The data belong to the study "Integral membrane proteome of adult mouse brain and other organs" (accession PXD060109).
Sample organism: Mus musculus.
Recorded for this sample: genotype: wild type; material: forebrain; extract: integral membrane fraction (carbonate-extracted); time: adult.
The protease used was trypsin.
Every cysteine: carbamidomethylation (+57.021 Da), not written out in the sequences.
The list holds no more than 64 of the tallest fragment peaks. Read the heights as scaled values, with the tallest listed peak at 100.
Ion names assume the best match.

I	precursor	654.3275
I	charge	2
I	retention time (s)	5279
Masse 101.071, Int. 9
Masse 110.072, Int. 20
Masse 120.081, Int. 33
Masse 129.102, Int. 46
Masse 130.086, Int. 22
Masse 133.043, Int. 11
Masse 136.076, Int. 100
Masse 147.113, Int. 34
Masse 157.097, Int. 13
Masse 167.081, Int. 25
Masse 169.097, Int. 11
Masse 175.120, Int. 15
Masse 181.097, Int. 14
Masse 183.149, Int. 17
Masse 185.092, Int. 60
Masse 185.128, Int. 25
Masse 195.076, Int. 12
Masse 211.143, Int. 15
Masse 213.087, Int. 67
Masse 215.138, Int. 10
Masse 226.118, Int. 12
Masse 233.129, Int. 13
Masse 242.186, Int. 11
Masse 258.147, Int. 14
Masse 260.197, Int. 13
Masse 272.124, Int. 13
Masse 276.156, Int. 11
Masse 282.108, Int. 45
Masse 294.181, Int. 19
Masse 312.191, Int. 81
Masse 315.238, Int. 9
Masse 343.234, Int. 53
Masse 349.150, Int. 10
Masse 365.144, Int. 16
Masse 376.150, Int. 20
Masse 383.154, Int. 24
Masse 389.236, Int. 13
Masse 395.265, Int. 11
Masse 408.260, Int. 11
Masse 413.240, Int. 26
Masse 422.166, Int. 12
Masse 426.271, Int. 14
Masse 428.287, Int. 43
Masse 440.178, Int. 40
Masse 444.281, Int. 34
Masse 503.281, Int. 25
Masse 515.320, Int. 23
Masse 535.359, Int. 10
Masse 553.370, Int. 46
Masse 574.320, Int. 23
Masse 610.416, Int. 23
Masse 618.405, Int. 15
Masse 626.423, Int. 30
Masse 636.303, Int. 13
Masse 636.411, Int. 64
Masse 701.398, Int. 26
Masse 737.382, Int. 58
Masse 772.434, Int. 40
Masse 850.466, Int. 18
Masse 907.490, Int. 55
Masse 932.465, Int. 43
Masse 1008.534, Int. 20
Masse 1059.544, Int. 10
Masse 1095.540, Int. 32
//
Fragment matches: y1 +K at 147.113; y2 +E at 276.156; y3 +L at 389.236; y4 +N at 503.281; y5 +A at 574.320; y6 +Y at 737.382; y7 +L at 850.466; y8 +G at 907.490; y9 +T at 1008.534; b2 +(+27.99)-SP at 213.087; y1-H2O at 129.102; y1-NH3 at 130.086; y2-H2O at 258.147; b2-H2O at 195.076; b3-H2O at 282.108; b4-H2O at 383.154; b5-H2O at 440.178; a2 at 185.092; a3 at 272.124; YAN internal at 349.150; imm Y at 136.076
Likeliest peptide: (+27.99)-SPSTGLYANLEK
Est. probability: 80%